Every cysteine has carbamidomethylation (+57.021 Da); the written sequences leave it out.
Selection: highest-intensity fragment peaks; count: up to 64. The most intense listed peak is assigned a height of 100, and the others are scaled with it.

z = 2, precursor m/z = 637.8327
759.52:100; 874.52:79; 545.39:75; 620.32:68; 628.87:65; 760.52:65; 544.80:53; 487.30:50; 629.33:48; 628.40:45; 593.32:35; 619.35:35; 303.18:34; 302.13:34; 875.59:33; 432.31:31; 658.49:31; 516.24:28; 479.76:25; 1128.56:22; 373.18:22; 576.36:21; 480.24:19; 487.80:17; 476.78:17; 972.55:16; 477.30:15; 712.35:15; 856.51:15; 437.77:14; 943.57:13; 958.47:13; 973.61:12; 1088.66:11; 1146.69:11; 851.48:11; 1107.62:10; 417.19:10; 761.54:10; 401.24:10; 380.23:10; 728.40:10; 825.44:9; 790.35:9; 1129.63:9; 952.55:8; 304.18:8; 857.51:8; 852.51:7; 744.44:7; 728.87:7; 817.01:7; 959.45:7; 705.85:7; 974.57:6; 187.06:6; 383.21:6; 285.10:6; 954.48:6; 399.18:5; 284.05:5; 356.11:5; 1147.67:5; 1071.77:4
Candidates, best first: {"GEDVDTIIERK": "99%"}
PTMs: none
Precursor mass error: -0.4 ppm
Intensity explained: 57%
Cleavages seen: 9 of 10
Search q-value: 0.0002
Organism: Acidithiobacillus caldus
Order not shown by the fragments: G1-E2
Assigned peaks: 187.06 (b2), 284.05 (b3-H2O), 302.13 (b3), 303.18 (y2), 373.18 (a4), 380.23 (y6++), 383.21 (b4-H2O), 401.24 (b4), 432.31 (y3), 437.77 (y7++), 487.30 (y8++), 516.24 (b5), 544.80 (y9++), 545.39 (y4), 628.87 (parent-H2O++), 658.49 (y5), 712.35 (b7-H2O), 759.52 (y6), 825.44 (b8-H2O), 856.51 (y7-H2O), 874.52 (y7), 875.59 (y7 M+1), 954.48 (b9-H2O), 972.55 (b9), 973.61 (y8), 974.57 (y8 M+1), 1088.66 (y9), 1128.56 (b10), 1129.63 (b10 M+1)

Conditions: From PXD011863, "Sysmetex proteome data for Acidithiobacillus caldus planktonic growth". The sample was prepared from Acidithiobacillus caldus. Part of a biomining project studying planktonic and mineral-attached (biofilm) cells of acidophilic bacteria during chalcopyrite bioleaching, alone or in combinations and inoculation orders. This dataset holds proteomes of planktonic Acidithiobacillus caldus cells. The sample: material: planktonic cells. The proteins were cleaved with trypsin. MS used: LTQ Orbitrap Elite. Fragment tolerance: 0.5 m/z.